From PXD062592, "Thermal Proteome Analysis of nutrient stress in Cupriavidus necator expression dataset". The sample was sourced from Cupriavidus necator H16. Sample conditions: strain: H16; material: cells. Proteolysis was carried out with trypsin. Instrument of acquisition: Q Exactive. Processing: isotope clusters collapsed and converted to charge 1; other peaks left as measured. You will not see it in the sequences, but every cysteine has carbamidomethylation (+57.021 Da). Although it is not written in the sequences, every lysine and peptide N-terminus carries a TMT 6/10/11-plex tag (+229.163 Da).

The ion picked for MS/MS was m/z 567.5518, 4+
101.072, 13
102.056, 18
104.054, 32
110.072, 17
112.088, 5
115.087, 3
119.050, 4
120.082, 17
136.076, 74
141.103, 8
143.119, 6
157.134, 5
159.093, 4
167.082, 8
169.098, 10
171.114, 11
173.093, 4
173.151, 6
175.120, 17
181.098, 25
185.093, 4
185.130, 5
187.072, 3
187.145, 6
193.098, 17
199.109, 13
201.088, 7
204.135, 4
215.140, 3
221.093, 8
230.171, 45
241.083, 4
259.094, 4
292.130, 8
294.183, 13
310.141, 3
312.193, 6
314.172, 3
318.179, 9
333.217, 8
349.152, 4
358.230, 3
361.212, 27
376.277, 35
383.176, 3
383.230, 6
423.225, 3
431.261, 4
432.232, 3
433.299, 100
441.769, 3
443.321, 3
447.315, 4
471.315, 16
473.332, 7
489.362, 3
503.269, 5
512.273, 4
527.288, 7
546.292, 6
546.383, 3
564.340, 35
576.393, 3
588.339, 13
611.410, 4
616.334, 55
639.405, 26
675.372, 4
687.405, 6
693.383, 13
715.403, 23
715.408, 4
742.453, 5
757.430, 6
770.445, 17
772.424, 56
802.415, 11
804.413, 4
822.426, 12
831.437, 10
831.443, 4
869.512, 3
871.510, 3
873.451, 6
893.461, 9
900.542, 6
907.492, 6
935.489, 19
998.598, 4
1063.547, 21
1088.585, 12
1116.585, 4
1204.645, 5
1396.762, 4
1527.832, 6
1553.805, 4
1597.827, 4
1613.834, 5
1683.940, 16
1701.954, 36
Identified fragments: imm(Q) at 101.072; imm(E) at 102.056; imm(M) at 104.054; imm(Y) at 136.076; internal AV-CO at 143.119; internal LA-CO at 157.134; internal PS-H2O at 167.082; internal AV at 171.114; internal AE-CO at 173.093; internal PT-H2O at 181.098; internal PS at 185.093; internal LA at 185.130; internal TL-CO at 187.145; internal GY-CO at 193.098; internal PT at 199.109; internal AE at 201.088; internal TL at 215.140; internal GY at 221.093; intact tag at 230.171; internal EE-H2O at 241.083; internal EE at 259.094; internal YQ at 292.130; internal PTL-H2O at 294.183; internal PTL at 312.193; internal LAE at 314.172; a1 at 333.217; internal GYQ at 349.152; b1 at 361.212; y1 at 376.277; internal PTLA at 383.230; y2 at 433.299; internal PTLAE at 512.273; b3-H2O at 527.288; y3 at 564.340; a4 at 588.339; b4 at 616.334; y4-H2O at 675.372; a5 at 687.405; y4 at 693.383; b5 at 715.403; b6 at 772.424; y5-H2O at 804.413; y5 at 822.426; y6 at 893.461; a7 at 907.492; b7 at 935.489; b8 at 1063.547; y9 at 1204.645
Assignment: MPSAVGYQPTLAEEMGK
Confidence: 99%
Could also be: none found
Modifications: only the fixed ones
Formula: C94[13C]8H165N21[15N]2O30S2
Theoretical neutral mass: 2266.1743 Da
Precursor mass error: +1.7 ppm
Explained intensity: 68%
Protein's organism: Cupriavidus necator
Measured neutral mass: 2266.178 Da